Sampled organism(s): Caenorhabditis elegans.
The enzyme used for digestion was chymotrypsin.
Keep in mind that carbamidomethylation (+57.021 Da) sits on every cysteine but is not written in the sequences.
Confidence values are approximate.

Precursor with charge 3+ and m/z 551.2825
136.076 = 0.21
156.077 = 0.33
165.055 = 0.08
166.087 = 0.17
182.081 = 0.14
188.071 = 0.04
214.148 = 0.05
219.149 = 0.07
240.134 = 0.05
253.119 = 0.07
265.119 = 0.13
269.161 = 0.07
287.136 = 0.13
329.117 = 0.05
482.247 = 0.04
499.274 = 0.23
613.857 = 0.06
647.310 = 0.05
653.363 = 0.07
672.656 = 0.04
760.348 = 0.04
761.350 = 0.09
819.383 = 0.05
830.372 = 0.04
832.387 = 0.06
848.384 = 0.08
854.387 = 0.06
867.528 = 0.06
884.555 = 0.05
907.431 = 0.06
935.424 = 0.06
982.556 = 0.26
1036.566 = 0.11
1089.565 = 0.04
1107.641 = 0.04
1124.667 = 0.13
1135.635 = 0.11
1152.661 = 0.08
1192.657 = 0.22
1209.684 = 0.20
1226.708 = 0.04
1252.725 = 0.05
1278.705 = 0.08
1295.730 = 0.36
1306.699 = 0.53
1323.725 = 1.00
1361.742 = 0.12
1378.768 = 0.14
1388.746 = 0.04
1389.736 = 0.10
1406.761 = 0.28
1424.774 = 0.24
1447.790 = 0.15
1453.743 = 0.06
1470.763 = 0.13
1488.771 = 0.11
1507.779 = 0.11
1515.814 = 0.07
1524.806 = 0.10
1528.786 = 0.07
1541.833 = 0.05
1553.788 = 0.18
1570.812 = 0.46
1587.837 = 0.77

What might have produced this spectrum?
RARDVLRDAVGNM[Oxidation]Y
Match confidence: 99%

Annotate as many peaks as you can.
136.076: immonium Y, 182.081: y1, 265.119: y2-CH4SO, 329.117: y2, 482.247: b4-NH3, 499.274: b4, 653.363: b12-H2O²⁺, 867.528: b7, 982.556: b8, 1036.566: b9-NH3, 1089.565: y10-CH4SO, 1124.667: a10, 1135.635: b10-NH3, 1152.661: b10, 1192.657: b11-NH3, 1209.684: b11, 1295.730: a12, 1306.699: b12-NH3, 1323.725: b12, 1406.761: b13-CH4SO, 1453.743: b13-NH3, 1470.763: b13